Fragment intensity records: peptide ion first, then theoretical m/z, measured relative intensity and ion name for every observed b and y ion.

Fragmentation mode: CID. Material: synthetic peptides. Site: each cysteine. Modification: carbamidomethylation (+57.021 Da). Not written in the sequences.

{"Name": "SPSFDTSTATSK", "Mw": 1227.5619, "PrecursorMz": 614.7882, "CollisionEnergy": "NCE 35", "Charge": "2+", "productMz": [185.092,234.145,272.124,297.658,335.193,348.182,406.230,419.193,479.230,507.277,522.746,534.219,571.272,594.309,635.267,695.357,722.299,810.384,823.347,894.384,957.452,995.432,1044.484,1082.464], "intensity": [10,6,9,2,10,1,8,6,2,14,18,22,67,23,6,46,2,100,3,4,39,19,52,4], "ion": ["b2","y2","b3","y6++","y3","y7++","y4","b4","y9++","y5","y10++","b5","y11++","y6","b6","y7","b7","y8","b8","b9","y9","b10","y10","b11"]}

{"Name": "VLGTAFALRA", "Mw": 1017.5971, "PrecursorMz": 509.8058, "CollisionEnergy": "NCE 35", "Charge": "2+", "productMz": [213.160,246.156,270.181,289.176,324.695,359.240,371.229,375.219,403.730,430.277,442.266,460.272,465.282,577.346,589.334,648.383,660.372,749.430,773.456,806.452,919.536,929.557], "intensity": [20,11,7,1,3,12,12,2,5,22,27,12,78,50,9,30,9,11,10,100,4,1], "ion": ["b2","y2","b3","y5++","y6++","y3","b4","y7++","y8++","y4","b5","y9++","b9++","y5","b6","y6","b7","y7","b8","y8","y9","b9"]}

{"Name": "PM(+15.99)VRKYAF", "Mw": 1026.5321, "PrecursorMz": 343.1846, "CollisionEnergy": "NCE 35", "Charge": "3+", "productMz": [166.086,245.095,392.229,396.215,400.187,431.734,465.747], "intensity": [69,12,69,19,69,100,94], "ion": ["y1","b2","y6++","b6++","y3","b7++","y7++"]}

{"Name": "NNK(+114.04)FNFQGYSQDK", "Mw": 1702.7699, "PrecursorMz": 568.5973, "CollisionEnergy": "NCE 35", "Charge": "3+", "productMz": [229.093,262.140,320.650,349.161,366.675,390.198,413.190,440.209,471.231,477.230,486.725,504.238,532.749,543.746,614.281,617.280,618.299,640.294,657.797,697.315,721.826,732.342,738.349,779.339,795.371,825.374,879.411,972.442,1007.469], "intensity": [8,7,2,3,3,7,13,19,27,21,46,37,10,17,5,61,16,18,2,100,3,12,40,7,7,15,5,3,2], "ion": ["b2","y2","y5++","y6++","b5++","y3","y7++","b6++","b3","y4","y8++","b7++","b8++","y9++","b9++","y10++","b4","y5","b10++","y6","b11++","b5","y11++","b12++","y12++","y7","b6","y8","b7"]}

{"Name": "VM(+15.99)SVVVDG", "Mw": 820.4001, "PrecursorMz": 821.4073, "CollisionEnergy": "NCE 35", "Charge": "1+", "productMz": [247.111,334.143,433.212,488.271,532.280,575.304,631.348,746.375], "intensity": [7,7,33,2,68,7,100,83], "ion": ["b2","b3","b4","y5","b5","y6","b6","b7"]}

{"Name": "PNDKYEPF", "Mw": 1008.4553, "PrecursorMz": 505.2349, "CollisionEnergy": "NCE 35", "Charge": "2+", "productMz": [166.086,212.103,263.139,327.130,342.174,374.169,392.182,399.687,422.695,455.225,456.709,555.245,618.288,683.340,747.331,798.367,844.384,912.410], "intensity": [37,11,100,10,1,15,4,2,51,15,4,1,10,6,94,24,9,21], "ion": ["y1","b2","y2","b3","y5++","b6++","y3","y6++","b7++","b4","y7++","y4","b5","y5","b6","y6","b7","y7"]}

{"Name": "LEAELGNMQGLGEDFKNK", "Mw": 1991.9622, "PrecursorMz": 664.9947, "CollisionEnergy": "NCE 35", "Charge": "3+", "productMz": [243.134,314.171,443.214,536.319,556.298,613.319,633.811,651.346,690.832,719.343,727.362,775.885,780.389,840.406,858.403,875.925,940.446], "intensity": [8,2,3,1,3,2,4,3,4,31,1,20,6,14,2,100,4], "ion": ["b2","b3","b4","y4","b5","b6","y11++","y5","y12++","y13++","b7","y14++","y6","y15++","b8","y16++","y17++"]}

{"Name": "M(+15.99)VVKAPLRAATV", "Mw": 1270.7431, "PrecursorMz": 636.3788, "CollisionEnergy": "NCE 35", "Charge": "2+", "productMz": [219.134,247.111,346.180,456.278,463.793,474.274,513.327,517.309,527.315,545.312,577.839,727.446,798.483,926.578,1025.647], "intensity": [10,13,45,6,19,6,29,6,16,26,19,100,97,58,23], "ion": ["y2","b2","b3","b8++","y9++","b4","y10++","y5","b10++","b5","b11++","y7","y8","y9","y10"]}

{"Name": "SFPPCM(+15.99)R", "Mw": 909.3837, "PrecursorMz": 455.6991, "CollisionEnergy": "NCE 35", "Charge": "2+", "productMz": [235.108,338.649,412.183,579.238,676.291], "intensity": [5,100,11,3,13], "ion": ["b2","y5++","y6++","y4","y5"]}

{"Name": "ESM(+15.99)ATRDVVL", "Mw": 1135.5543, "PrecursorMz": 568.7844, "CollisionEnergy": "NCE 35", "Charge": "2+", "productMz": [231.170,364.117,404.169,435.154,445.266,453.703,460.747,503.237,504.263,536.202,601.367,692.303,702.414,773.452,807.330,906.399,920.487,1005.467], "intensity": [21,1,1,1,31,41,2,100,38,6,4,3,4,5,3,47,1,9], "ion": ["y2","b3","b7++","b4","y4","b8++","y8++","b9++","y9++","b5","y5","b6","y6","y7","b7","b8","y8","b9"]}